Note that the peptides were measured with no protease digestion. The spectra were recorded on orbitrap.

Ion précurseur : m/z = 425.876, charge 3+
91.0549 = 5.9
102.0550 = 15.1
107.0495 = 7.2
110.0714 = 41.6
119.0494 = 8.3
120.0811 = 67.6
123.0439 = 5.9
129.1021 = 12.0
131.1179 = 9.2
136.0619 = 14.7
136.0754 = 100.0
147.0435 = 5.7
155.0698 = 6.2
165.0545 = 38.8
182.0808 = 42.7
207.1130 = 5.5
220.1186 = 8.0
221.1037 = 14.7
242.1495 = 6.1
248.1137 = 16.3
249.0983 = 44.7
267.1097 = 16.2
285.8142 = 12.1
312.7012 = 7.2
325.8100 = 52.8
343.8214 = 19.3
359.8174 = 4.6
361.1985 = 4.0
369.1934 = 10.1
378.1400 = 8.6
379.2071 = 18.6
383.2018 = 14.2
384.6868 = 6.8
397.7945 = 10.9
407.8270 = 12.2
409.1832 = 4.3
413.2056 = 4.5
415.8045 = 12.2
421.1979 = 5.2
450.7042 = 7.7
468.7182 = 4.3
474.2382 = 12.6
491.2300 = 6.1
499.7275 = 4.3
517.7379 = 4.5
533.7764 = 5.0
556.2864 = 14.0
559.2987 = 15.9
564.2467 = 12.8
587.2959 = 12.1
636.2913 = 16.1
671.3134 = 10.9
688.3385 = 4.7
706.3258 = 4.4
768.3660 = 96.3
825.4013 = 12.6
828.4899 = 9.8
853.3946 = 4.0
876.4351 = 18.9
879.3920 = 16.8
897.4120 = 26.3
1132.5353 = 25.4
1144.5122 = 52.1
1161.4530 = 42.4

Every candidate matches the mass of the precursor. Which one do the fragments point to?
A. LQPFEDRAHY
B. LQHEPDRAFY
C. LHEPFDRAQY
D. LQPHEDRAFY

LQHEPDRAFY, labeled B. Series b and y, matched ions: 3 for A, 11 for B, 1 for C and 7 for D.

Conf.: almost certain, 99%
Identified fragments:
136.0754 imm. Y
768.3660 y6
120.0811 imm. F
1144.5122 y9-H2O
249.0983 int. HE-H2O
182.0808 y1
110.0714 imm. H
897.4120 y7
876.4351 b7
379.2071 b3
879.3920 y7-H2O
267.1097 int. HE
102.0550 imm. E
556.2864 y4
474.2382 b8²⁺
587.2959 b5-H2O
671.3134 y5
384.6868 y6²⁺
242.1495 b2
517.7379 y8²⁺
361.1985 b3-H2O